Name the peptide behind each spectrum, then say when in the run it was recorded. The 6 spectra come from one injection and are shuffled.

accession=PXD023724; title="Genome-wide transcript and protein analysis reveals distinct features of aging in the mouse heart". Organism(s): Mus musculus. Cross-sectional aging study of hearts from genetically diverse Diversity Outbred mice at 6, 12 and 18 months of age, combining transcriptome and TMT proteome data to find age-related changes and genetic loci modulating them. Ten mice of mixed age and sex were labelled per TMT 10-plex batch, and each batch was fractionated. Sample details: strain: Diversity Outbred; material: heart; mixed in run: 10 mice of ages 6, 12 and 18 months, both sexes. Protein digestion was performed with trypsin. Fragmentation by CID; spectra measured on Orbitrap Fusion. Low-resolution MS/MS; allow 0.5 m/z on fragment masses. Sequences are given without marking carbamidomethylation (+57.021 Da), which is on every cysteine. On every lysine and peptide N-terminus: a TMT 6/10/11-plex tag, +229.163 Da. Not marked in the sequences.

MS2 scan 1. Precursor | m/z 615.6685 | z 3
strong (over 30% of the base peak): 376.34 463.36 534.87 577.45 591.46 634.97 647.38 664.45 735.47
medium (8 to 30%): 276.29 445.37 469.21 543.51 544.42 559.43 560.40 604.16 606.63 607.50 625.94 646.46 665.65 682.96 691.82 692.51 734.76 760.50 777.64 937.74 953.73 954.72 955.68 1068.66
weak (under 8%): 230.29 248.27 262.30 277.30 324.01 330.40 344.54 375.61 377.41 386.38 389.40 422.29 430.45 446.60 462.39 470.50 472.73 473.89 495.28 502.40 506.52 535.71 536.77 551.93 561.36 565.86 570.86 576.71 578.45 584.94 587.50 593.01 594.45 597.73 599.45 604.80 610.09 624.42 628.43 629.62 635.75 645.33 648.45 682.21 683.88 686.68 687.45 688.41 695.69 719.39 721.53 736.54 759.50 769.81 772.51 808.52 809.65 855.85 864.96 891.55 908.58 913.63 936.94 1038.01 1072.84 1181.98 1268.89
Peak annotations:
ion	m/z
y1	376.34
y2	463.36
y3	577.45
y4	664.45
y5	777.64
y6	908.58
b2	495.28
b3	624.42
b5	808.52
b6 2+	469.21
b7	1068.66
b7 2+	534.87
b8 2+	591.46
b9 2+	634.97
b10 2+	691.82
b11 2+	735.47
y2-H2O	445.37
y3-H2O	559.43
y3-NH3	560.40
y4-H2O	646.46
y4-NH3	647.38
y5-H2O	759.50
y5-NH3	760.50
b9-H2O 2+	625.94
b10-H2O 2+	682.96
y1 iso1	377.41
y3-NH3 iso1	561.36
y3 iso1	578.45
y4-NH3 iso1	648.45
y4 iso1	665.65
Call: HQEALEMISNSK, 0.99
Recorded at 46.6 min

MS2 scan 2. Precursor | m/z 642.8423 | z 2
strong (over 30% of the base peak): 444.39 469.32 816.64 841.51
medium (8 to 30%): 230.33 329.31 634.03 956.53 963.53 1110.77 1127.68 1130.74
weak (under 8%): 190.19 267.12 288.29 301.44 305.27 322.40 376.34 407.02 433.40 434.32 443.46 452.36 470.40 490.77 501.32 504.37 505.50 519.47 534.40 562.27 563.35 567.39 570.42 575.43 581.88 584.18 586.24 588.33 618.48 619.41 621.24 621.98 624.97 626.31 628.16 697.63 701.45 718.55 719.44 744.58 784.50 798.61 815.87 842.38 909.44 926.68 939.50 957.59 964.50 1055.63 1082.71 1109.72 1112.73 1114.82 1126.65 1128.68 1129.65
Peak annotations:
ion	m/z
y3	469.32
y7	841.51
y8	956.53
b1	329.31
b2	444.39
b4	588.33
b5	701.45
b6	816.64
b7	963.53
b8	1110.77
y2-NH3	305.27
y3-NH3	452.36
b6-H2O	798.61
a1	301.44
precursor-H2O 2+	634.03
y3 iso1	470.40
y7 iso1	842.38
y8 iso1	957.59
b7 iso1	964.50
Call: VDGSIDFFR, 0.99
Recorded at 94.8 min

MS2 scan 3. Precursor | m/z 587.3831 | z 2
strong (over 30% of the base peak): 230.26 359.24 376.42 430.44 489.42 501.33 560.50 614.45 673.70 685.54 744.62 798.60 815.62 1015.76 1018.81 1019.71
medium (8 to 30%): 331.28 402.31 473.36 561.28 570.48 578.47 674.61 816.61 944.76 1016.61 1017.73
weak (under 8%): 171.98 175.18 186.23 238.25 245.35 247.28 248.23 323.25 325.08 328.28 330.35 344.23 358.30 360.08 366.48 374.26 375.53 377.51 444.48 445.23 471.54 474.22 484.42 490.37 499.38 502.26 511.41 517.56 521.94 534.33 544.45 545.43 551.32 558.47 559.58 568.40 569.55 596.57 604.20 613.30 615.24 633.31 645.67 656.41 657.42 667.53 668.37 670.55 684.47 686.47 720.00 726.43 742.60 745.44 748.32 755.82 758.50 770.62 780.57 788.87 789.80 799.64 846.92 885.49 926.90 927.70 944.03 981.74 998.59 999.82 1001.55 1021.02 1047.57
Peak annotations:
ion	m/z
y1	376.42
y2	489.42
y3	560.50
y4	673.70
y5	744.62
y6	815.62
b1	359.24
b2	430.44
b3	501.33
b4	614.45
b5	685.54
b6	798.60
y1-H2O	358.30
y2-H2O	471.54
a1	331.28
a2	402.31
a3	473.36
a6	770.62
precursor-H2O 2+	578.47
b1 iso1	360.08
y1 iso1	377.51
y2 iso1	490.37
b3 iso1	502.26
y4 iso1	674.61
b5 iso1	686.47
y5 iso1	745.44
b6 iso1	799.64
y6 iso1	816.61
Call: EAALALK, 0.99
Recorded at 58.4 min

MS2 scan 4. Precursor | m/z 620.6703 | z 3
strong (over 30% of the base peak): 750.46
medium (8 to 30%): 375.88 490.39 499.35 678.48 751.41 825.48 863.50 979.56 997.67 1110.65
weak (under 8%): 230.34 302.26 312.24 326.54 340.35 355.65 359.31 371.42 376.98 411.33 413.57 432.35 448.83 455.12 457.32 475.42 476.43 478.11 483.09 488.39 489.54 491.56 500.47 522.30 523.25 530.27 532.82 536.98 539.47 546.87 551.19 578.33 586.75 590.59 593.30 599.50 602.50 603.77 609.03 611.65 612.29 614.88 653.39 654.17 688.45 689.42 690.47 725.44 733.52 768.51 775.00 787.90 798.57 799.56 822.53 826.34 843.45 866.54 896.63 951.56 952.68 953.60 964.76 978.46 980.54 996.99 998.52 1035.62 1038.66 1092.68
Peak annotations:
ion	m/z
y2	312.24
y3	411.33
y4	539.47
y5	653.39
y6	750.46
y6 2+	375.88
y7	863.50
b1	359.31
b4	678.48
b5	825.48
b6	896.63
b7	997.67
b7 2+	499.35
b8	1110.65
b13 2+	843.45
y6-NH3	733.52
b7-H2O	979.56
b7-H2O 2+	490.39
b8-H2O	1092.68
b8-H2O 2+	546.87
b5 iso1	826.34
b7-H2O iso1	980.54
b7 iso1	998.52
Call: EYVGFATLPNQVHR, 0.99
Recorded at 67.7 min

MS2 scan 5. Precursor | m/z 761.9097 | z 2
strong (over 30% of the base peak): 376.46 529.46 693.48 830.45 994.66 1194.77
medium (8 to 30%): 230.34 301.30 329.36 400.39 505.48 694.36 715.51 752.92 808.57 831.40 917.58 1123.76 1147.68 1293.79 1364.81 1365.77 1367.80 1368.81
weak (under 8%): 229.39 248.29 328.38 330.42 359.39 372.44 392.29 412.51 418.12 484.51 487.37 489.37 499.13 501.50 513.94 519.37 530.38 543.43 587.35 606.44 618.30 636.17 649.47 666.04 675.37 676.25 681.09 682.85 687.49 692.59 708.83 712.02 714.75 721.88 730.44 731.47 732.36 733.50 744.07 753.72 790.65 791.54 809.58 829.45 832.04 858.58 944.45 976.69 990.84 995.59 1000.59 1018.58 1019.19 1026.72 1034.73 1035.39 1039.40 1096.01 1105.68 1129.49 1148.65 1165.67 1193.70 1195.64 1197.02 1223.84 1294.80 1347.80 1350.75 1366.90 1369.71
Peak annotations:
ion	m/z
y1	376.46
y2	505.48
y3	606.44
y4	693.48
y5	808.57
y6	994.66
y7	1123.76
y8	1194.77
b1	329.36
b2	400.39
b3	529.46
b4	715.51
b5	830.45
b6	917.58
b7	1018.58
b8	1147.68
y2-H2O	487.37
y6-H2O	976.69
y7-H2O	1105.68
b7-H2O	1000.59
a1	301.30
a2	372.44
a3	501.50
a4	687.49
precursor-H2O 2+	752.92
b3 iso1	530.38
y4 iso1	694.36
y5 iso1	809.58
b5 iso1	831.40
y6 iso1	995.59
b8 iso1	1148.65
y8 iso1	1195.64
Call: VAEWDSTEK, 0.99
Recorded at 45.8 min

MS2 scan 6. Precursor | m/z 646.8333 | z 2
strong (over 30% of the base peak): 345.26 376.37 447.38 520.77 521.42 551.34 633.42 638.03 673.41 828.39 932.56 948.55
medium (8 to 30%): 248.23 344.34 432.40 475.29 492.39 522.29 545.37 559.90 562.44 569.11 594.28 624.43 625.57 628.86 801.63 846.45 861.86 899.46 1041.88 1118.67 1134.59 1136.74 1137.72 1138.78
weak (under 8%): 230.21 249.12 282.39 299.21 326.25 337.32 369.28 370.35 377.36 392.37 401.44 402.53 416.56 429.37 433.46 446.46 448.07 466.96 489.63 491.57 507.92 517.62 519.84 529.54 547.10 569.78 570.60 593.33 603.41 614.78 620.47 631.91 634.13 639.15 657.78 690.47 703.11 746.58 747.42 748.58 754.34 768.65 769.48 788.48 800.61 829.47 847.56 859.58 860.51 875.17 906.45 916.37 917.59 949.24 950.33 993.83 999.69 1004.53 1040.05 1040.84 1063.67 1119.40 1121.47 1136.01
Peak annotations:
ion	m/z
y3	492.39
y4	620.47
y7	948.55
b1	345.26
b2	432.40
b3	545.37
b4	673.41
b5	801.63
b6	932.56
b7	1118.67
y2-NH3	344.34
y4-NH3	603.41
precursor-H2O 2+	638.03
Call: DSLQQMWR, 0.99
Recorded at 60.4 min